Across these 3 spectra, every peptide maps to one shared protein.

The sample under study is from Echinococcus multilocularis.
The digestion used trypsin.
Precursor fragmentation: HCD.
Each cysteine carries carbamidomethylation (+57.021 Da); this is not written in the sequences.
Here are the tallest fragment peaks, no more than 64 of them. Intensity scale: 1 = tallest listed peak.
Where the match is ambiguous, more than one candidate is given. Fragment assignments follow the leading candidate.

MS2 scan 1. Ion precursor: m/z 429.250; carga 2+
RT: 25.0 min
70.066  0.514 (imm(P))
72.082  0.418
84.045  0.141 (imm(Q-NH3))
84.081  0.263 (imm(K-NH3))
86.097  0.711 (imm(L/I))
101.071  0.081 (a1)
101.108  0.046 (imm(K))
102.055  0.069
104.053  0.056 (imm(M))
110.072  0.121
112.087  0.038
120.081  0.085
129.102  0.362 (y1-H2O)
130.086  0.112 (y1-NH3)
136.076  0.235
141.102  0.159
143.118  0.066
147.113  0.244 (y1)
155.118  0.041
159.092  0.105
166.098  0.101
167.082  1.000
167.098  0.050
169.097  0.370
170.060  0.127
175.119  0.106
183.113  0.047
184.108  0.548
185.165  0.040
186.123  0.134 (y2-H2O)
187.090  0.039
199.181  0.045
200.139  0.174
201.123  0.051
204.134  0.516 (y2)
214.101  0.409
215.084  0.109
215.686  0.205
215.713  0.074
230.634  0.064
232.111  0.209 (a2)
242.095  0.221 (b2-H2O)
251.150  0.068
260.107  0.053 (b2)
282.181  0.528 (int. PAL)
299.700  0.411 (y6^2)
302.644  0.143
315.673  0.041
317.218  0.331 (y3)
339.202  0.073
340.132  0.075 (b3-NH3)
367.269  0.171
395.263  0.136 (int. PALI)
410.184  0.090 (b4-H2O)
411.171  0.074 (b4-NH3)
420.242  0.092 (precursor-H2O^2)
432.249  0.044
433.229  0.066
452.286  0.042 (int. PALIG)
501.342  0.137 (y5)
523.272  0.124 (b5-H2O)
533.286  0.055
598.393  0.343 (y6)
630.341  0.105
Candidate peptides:
* QMPALIGK, probability 0.99

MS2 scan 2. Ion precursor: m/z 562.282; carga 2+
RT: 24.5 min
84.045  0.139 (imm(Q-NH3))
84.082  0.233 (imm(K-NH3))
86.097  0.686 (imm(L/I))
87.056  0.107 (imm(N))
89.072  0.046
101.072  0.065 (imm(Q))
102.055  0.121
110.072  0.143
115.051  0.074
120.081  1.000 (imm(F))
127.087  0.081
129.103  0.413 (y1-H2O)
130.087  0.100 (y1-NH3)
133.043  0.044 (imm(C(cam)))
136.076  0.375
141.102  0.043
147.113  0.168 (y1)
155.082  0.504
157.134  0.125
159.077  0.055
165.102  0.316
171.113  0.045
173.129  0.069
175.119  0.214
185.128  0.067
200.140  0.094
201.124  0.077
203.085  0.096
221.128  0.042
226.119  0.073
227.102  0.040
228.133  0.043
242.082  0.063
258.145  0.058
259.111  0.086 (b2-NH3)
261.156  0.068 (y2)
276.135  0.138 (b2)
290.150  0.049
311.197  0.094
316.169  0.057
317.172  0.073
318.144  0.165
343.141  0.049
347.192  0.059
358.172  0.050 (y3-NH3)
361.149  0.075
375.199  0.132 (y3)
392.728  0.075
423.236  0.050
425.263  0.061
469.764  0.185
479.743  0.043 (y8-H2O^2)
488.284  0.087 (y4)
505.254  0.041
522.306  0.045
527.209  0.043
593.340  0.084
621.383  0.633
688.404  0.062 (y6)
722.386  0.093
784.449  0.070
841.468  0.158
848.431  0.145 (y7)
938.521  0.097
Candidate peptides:
* FQCSLLNNK, probability 0.99
Likely co-fragmented peptide: LAPGYPVHLR, 2+, precursor 561.82. Ions: 175.119 (y1), 185.128 (b2), 425.263 (y3), 621.383 (y5), 784.449 (y6), 841.468 (y7), 938.521 (y8)

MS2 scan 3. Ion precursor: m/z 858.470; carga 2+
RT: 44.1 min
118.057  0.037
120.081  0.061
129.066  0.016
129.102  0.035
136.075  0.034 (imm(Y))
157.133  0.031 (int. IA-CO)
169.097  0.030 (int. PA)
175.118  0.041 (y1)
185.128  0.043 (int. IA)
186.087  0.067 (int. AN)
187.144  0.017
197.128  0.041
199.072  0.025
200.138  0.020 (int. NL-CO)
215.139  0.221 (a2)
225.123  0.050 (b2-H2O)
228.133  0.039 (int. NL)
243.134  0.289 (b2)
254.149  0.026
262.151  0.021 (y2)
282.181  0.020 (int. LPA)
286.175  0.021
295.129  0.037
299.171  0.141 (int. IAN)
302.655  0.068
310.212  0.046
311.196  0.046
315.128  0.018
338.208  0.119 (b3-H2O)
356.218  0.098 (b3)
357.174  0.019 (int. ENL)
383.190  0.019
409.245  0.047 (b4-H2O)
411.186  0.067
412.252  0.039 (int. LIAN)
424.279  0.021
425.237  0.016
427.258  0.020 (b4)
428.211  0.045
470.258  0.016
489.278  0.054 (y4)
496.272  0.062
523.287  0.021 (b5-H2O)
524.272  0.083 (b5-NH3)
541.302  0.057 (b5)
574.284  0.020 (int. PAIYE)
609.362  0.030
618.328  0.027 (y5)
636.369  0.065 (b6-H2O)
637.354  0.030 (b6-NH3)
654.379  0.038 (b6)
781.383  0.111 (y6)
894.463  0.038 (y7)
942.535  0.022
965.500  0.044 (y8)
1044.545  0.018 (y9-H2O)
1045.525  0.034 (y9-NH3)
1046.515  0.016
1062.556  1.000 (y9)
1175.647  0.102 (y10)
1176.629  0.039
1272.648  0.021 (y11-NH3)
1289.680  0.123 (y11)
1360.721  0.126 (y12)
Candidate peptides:
* ELIANLPAIYENLSR, probability 0.99

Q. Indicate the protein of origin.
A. Receptor Mediated Endocytosis family member (EmuJ_000851900, A0A068Y8S1).

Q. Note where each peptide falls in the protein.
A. FQCSLLNNK (135-143), QMPALIGK (316-323), ELIANLPAIYENLSR (329-343).

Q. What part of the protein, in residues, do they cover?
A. 6% of the protein: 32 of 563 residues.